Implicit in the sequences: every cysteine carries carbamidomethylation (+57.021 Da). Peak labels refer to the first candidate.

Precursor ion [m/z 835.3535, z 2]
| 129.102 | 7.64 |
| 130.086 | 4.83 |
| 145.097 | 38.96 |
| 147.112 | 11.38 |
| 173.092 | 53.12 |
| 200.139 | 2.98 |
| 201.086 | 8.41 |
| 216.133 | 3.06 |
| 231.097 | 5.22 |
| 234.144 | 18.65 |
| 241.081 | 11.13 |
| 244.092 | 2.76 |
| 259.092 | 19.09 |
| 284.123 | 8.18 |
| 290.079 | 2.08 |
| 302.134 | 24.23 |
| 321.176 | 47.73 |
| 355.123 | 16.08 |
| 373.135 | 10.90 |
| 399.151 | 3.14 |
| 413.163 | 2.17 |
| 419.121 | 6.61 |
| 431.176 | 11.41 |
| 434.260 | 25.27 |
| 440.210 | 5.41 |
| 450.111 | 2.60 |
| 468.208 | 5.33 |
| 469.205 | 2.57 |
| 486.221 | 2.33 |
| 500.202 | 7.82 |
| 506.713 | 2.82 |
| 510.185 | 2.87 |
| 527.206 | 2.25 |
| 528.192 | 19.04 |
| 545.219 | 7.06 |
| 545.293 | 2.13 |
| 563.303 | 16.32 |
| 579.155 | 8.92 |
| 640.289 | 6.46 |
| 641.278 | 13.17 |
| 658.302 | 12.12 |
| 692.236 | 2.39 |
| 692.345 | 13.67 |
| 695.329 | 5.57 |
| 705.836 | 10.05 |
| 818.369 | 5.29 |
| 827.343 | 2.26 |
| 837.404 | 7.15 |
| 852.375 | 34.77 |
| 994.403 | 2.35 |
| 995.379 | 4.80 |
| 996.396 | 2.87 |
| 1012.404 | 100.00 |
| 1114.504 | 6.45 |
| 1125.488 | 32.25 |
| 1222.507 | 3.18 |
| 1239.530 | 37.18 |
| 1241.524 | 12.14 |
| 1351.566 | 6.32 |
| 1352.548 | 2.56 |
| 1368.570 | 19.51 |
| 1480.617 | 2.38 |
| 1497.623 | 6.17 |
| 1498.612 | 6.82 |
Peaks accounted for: 129.10 [y1-H2O]; 130.09 [y1-NH3]; 145.10 [a2]; 147.11 [y1]; 173.09 [b2]; 201.09 [internal AE]; 216.13 [y2-H2O]; 231.10 [internal EE-CO]; 234.14 [y2]; 241.08 [internal EE-H2O]; 244.09 [internal EN]; 259.09 [internal EE]; 284.12 [b3-H2O]; 290.08 [internal CE]; 302.13 [b3]; 321.18 [y3]; 355.12 [internal EEN-H2O]; 373.14 [internal EEN]; 413.16 [b4-H2O]; 419.12 [internal CEE]; 431.18 [b4]; 434.26 [y4]; 450.11 [internal CCE]; 486.22 [internal EENL]; 527.21 [b5-H2O]; 528.19 [b5-NH3]; 545.22 [b5]; 545.29 [y5-H2O]; 563.30 [y5]; 579.16 [internal CCEE]; 640.29 [b6-H2O]; 641.28 [b6-NH3]; 658.30 [b6]; 692.35 [y6]; 852.38 [y7]; 994.40 [y8-H2O]; 995.38 [y8-NH3]; 1012.40 [y8]; 1125.49 [y9]; 1222.51 [y10-NH3]; 1239.53 [y10]; 1368.57 [y11]; 1497.62 [y12]
Top hit: TAEENLCCEELSSK (high, 99%)
Modifications: only the fixed ones; Share of listed intensity explained: 87%; Protein: Telomere-associated protein RIF1 (RIF1, Q5UIP0); Protein positions: 724-737

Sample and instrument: Organism of origin: Homo sapiens. The sample: strain: K562; treatment: none (nuclear proteome); extract: nuclear extract, FASP digest; method: label-free, SAX fractionation; fraction: SAX pH 8. Peptides were fragmented with HCD.